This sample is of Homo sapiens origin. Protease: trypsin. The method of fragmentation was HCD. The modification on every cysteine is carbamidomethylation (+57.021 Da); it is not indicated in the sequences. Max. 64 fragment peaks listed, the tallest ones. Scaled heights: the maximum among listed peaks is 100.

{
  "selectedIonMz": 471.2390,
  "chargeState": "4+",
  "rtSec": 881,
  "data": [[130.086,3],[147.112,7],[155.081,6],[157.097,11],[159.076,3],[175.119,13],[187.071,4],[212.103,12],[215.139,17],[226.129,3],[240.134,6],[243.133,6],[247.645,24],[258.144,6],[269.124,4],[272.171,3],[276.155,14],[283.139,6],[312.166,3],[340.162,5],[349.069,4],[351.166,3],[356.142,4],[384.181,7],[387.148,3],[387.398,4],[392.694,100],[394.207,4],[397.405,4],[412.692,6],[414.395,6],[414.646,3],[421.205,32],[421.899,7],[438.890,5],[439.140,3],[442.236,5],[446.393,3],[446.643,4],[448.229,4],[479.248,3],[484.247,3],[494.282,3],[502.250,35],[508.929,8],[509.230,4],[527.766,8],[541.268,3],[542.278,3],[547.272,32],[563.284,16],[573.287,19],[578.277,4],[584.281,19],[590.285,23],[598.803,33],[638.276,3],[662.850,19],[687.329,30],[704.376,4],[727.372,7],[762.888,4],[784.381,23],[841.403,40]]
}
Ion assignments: 175.119 [y1 +R] | 494.282 [y3 +YR] | 247.645 [y3(2+)] | 484.247 [y7(2+)] | 527.766 [y8(2+) +S] | 563.284 [y9(2+) +A] | 598.803 [y10(2+) +A] | 662.850 [y11(2+) +K] | 442.236 [y11(3+)] | 727.372 [y12(2+) +E] | 762.888 [y13(2+) +A] | 508.929 [y13(3+)] | 547.272 [y14(3+) +D] | 590.285 [y15(3+) +E] | 243.133 [b2 +LE] | 215.139 [a2]
Proposed sequence: LEDAEKAASTKEDYRR (very strong)
PTMs: none | Chemical formula: C78H128N24O30 | Mass error: +2.2 ppm | Intensity explained: 31% | Measured neutral mass: 1880.927 Da | Order taken from the database: T10-D13, Y14-R15